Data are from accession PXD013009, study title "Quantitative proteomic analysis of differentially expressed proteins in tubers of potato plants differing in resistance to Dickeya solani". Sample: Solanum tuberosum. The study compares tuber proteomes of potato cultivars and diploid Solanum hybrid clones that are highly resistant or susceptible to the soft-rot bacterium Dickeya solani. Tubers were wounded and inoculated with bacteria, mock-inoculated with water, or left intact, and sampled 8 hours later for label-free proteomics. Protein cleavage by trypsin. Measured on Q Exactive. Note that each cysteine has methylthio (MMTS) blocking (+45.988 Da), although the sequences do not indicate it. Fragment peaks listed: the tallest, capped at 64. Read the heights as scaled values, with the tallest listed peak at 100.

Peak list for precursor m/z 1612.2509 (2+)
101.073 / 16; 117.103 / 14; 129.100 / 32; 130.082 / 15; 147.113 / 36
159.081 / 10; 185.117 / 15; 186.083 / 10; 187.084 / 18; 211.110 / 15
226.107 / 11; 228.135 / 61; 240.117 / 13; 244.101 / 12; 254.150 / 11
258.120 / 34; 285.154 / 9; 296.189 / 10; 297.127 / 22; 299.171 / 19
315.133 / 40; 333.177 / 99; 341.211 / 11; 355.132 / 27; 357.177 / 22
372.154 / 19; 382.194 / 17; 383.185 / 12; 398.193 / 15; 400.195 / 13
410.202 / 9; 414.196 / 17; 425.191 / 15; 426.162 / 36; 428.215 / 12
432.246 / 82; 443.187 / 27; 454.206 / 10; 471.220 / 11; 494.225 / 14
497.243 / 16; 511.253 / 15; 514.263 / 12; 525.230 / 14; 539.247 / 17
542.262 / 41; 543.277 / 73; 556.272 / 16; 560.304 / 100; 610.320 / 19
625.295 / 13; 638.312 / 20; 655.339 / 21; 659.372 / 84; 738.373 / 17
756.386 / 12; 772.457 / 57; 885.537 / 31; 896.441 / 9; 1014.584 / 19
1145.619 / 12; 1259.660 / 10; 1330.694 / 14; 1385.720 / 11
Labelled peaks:
147.11 y1
333.18 y3
432.25 y4
560.30 y5
659.37 y6
772.46 y7
885.54 y8
1014.58 y9
1145.62 y10
1259.66 y11
1330.69 y12
228.14 b2
357.18 b3
471.22 b4
542.26 b5
655.34 b6
756.39 b7
543.28 y5-NH3
211.11 b2-NH3
525.23 b5-NH3
638.31 b6-NH3
738.37 b7-H2O
896.44 b9-H2O
514.26 a5
285.15 internal QVG
299.17 internal NAL
372.15 internal QEN
414.20 internal QVGE
428.22 internal ENAL
443.19 internal QENA
Matches: {"VQENALTGTTTEMDDASEANMELLVQVGEK": "confident"}
PTMs: none; Chemical formula: C132H219N35O54S2; Calculated monoisotopic mass: 3222.4908 Da; Matched intensity: 63%; Bonds covered: 17 of 29; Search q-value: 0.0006; Measured neutral mass: 3222.487 Da; Residues whose order the peaks leave open: V1-Q2, G8-E18, G28-E29